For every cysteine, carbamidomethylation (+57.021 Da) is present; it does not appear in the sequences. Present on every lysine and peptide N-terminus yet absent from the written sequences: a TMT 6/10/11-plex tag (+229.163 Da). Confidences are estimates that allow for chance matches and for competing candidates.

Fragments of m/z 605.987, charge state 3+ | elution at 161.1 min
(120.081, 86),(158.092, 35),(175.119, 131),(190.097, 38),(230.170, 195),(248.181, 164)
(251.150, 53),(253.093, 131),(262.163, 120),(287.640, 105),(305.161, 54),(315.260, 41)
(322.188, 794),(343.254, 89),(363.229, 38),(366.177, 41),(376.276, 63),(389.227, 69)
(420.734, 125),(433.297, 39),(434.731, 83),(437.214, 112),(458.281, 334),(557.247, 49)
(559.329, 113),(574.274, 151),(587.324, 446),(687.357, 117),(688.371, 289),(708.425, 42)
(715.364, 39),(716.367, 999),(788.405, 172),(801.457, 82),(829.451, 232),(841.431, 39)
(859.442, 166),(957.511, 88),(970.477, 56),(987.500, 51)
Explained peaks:
* 175.119 = y1+ +R
* 322.188 = y2+ +F
* 437.214 = y3+ +D
* 574.274 = y4+ +H
* 287.640 = y4++
* 687.357 = y5+ +L
* 788.405 = y6+ +T
* 859.442 = y7+ +A
* 987.500 = y8+ +Q
* 343.254 = b1+ +L
* 458.281 = b2+ +D
* 587.324 = b3+ +E
* 716.367 = b4+ +E
* 829.451 = b5+ +L
* 957.511 = b6+ +Q
* 158.092 = y1-NH3+
* 305.161 = y2-NH3+
* 557.247 = y4-NH3+
* 841.431 = y7-H2O+
* 970.477 = y8-NH3+
* 315.260 = a1+
* 559.329 = a3+
* 688.371 = a4+
* 801.457 = a5+
* 251.150 = LH internal
* 253.093 = HD internal
* 366.177 = LHD internal
* 120.081 = imm F
* 230.170 = intact tag
Proposed peptide: LDEELQATLHDFR
Probability correct: 0.99
Modifications: only the fixed ones
Theoretical neutral mass: 1814.9366 Da
Intensity explained: 87%
Specificity: one end was not made by the enzyme

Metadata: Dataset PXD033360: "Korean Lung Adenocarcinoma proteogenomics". This one is from Homo sapiens. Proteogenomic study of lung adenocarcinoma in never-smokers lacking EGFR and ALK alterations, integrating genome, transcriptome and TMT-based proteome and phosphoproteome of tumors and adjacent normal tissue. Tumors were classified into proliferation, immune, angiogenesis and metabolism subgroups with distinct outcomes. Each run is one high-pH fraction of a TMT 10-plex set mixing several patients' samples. Experimental condition: material: lung tissue; clinical group: never-smoker lung adenocarcinoma without EGFR or ALK alteration; extract: tryptic peptides, high-pH reversed-phase fraction, global proteome; fraction: 1. Protein cleavage by trypsin. The instrument was Q Exactive, and the fragmentation method was HCD.